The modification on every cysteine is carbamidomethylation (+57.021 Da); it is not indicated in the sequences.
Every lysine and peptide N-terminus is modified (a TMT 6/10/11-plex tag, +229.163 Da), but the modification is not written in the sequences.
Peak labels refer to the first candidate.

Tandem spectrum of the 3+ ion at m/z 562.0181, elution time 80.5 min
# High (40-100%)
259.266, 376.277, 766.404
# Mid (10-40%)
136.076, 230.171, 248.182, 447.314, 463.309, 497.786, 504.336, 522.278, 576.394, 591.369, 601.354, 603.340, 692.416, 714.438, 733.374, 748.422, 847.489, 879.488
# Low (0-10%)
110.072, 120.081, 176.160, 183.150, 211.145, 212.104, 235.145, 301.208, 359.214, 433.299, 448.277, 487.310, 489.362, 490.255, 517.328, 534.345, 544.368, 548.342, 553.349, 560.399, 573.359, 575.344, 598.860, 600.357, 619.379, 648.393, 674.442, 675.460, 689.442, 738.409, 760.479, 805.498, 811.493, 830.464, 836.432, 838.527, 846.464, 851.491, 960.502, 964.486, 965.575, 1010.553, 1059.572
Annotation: whole tag (230.171); y(1) (376.277); y(2) (447.314); b(3) (487.310); y(3) (560.399); a(4) (573.359); b(4) (601.354); y(4) (689.442); b(5) (714.438); y(5) (760.479); b(6) (811.493)
Peptide call: VSANLPLAELAK
Certainty: confident, 99%
Modified residues: only the fixed ones
Calculated mass: 1683.0337 Da
Error: -0.7 ppm
Bonds covered: 9 of 11
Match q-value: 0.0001
Species: Bacillus subtilis
Neutral mass: 1683.032 Da
Stretches of unproven order: V1-A3

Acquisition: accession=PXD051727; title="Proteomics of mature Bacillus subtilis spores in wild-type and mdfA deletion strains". Organism(s): Bacillus subtilis PY79. Sample details: strain: PY79; material: mature spores; extract: high pH reversed-phase peptide fraction; fraction: 6. Digestion was done with trypsin. Spectra were acquired on Orbitrap Fusion.